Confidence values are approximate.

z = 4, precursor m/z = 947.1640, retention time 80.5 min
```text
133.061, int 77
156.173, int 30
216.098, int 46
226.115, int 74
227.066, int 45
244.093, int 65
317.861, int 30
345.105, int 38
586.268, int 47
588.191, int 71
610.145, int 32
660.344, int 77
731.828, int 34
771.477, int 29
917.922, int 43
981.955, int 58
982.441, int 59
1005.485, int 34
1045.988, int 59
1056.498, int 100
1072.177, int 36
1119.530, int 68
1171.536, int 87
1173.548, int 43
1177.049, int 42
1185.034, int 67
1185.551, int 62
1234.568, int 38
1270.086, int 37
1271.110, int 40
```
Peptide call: DQDNDLNTGNC(cam)AVMFQGAWWYKN(deam)C(cam)HVSNLNGR (85%) or another sequence or form (15%)
Elemental formula: C160H233N49O53S3 | Precursor mass error: +1.7 ppm | From protein: Ficolin-2 (FCN2, Q15485) | Organism: Homo sapiens | Neutral mass: 3784.627 Da | Order taken from the database: D1-Q2, D3-D5, L6-C11, G17-A18, W19-K22, C24-V26, S27-R32
Peak annotations: y6 660.344, y9 1056.498, y10 1171.536, y10²⁺ 586.268, y14²⁺ 917.922, y16²⁺ 981.955, y17²⁺ 1045.988, y18²⁺ 1119.530, y19²⁺ 1185.034, y20²⁺ 1234.568, y21²⁺ 1270.086, b2 244.093, b5 588.191, b2-NH3 227.066, a2 216.098, DND internal 345.105

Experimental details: Organism(s): Homo sapiens. The sample: material: hemodialysis membrane eluate; clinical group: end stage renal disease; treatment: hemodialysis; extract: chaotropic buffer elution; time: day 9; method: Orbitrap Exploris 480 with FAIMS. Digested with trypsin. The technique used to fragment the peptides was HCD.